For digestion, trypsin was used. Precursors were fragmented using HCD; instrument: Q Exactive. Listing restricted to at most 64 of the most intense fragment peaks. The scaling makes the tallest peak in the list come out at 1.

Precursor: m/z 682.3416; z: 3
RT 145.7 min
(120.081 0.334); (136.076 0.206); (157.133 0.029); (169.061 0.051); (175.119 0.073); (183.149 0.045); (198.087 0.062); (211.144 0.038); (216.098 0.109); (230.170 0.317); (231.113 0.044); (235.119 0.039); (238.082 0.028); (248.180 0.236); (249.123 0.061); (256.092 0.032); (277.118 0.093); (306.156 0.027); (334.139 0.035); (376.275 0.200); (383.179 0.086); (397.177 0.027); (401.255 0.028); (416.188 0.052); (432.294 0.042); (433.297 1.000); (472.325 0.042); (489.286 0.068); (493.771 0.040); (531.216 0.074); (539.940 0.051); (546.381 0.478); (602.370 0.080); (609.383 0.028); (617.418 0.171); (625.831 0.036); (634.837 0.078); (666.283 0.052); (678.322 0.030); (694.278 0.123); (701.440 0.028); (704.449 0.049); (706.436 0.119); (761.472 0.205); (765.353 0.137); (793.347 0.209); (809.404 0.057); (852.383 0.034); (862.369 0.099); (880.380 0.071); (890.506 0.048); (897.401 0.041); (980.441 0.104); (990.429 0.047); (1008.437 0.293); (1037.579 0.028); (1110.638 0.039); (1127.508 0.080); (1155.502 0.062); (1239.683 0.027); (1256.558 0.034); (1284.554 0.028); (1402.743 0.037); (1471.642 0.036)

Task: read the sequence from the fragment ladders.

Neutral precursor mass: 2044.003 Da, from m/z 682.3416 at charge 3+.

y series, reading in from the C-terminus, initial value water plus a proton (19.018):
y1 376.275: +357.257 = K(+229.16)
y2 433.297: +57.022 = G
y3 546.381: +113.084 = L/I
y4 617.418: +71.037 = A
y5 704.449: +87.031 = S
y6 761.472: +57.023 = G
y7 890.506: +129.034 = E
y8 1037.579: +147.073 = F
Step from the final y ion to the whole peptide (MH+): 1007.43 = residues not identified by this step

b-ion ladder, read starting at the N-terminus, from a single proton (1.007):
b? 416.188: +415.181 = residues not identified by this step
b? 531.216: +115.028 = D
b? 694.278: +163.062 = Y
b? 793.347: +99.069 = V
b? 880.380: +87.033 = S
b? 1008.437: +128.057 = Q
b? 1155.502: +147.065 = F
b? 1284.554: +129.052 = E

That gives (415.181 Da)DYVSQFEGSALGK(tmt); these steps do not settle the rest. I and L are not distinguished.

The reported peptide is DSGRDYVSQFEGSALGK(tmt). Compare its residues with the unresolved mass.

DSGR weighs 415.182, for the gap of 415.181.
Its calculated mass is 2044.006 Da, and the precursor gives 2044.003.

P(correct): 0.99
Peak assignments:
- 376.275: y(1)
- 433.297: y(2)
- 546.381: y(3)
- 617.418: y(4)
- 704.449: y(5)
- 761.472: y(6)
- 890.506: y(7)
- 1037.579: y(8)
- 416.188: b(4)
- 531.216: b(5)
- 694.278: b(6)
- 793.347: b(7)
- 397.177: b(7)^2
- 880.380: b(8)
- 1008.437: b(9)
- 1155.502: b(10)
- 1284.554: b(11)
- 862.369: b(8)-18
- 990.429: b(9)-18
- 666.283: a(6)
- 765.353: a(7)
- 852.383: a(8)
- 980.441: a(9)
- 1127.508: a(10)
- 1256.558: a(11)
- 198.087: int. SQ-18
- 216.098: int. SQ
- 249.123: int. FE-28
- 277.118: int. FE
- 334.139: int. FEG
- 120.081: immonium F
- 136.076: immonium Y
- 230.170: tag ion